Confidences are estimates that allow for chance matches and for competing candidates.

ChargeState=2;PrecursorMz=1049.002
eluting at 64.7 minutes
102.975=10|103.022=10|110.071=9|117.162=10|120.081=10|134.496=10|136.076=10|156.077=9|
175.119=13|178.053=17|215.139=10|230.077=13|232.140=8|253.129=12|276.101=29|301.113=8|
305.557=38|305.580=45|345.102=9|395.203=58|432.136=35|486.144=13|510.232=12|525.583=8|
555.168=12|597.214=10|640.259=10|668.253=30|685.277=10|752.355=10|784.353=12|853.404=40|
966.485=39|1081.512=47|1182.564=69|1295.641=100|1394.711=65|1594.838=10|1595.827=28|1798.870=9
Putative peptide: SDNDASLVITDLTLEDYGR, probability 99%
Mods: none | Formula: C88H141N23O36 | Theoretical neutral mass: 2095.9910 Da | Intensity explained: 65% | Cleavages seen: 13 of 18 | Protein: Hyaluronan and proteoglycan link protein 1 (Hapln1, Q9QUP5) | Protein positions: 120-138 | Taxon: Mus musculus | Observed mass: 2095.989 Da | Cleavage: one end was not made by the enzyme
Annotation:
102.975=10 "none"|103.022=10 "none"|110.071=9 "none"|117.162=10 "none"|120.081=10 "none"|134.496=10 "none"|136.076=10 "imm Y"|156.077=9 "none"|
175.119=13 "y1"|178.053=17 "none"|215.139=10 "internal IT"|230.077=13 "internal DN"|232.140=8 "y2"|253.129=12 "none"|276.101=29 "none"|301.113=8 "internal NDA"|
305.557=38 "none"|305.580=45 "none"|345.102=9 "internal DND"|395.203=58 "y3"|432.136=35 "b4"|486.144=13 "b5-NH3"|510.232=12 "y4"|525.583=8 "none"|
555.168=12 "none"|597.214=10 "none"|640.259=10 "none"|668.253=30 "none"|685.277=10 "b7-H2O"|752.355=10 "y6"|784.353=12 "b8-H2O"|853.404=40 "y7"|
966.485=39 "y8"|1081.512=47 "y9"|1182.564=69 "y10"|1295.641=100 "y11"|1394.711=65 "y12"|1594.838=10 "y14"|1595.827=28 "none"|1798.870=9 "none"

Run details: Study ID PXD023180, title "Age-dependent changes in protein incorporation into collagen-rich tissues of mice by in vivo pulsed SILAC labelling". Taxonomy: Mus musculus. Sample conditions: treatment: pulsed SILAC heavy lysine diet. Cleaved with trypsin. These are HCD spectra.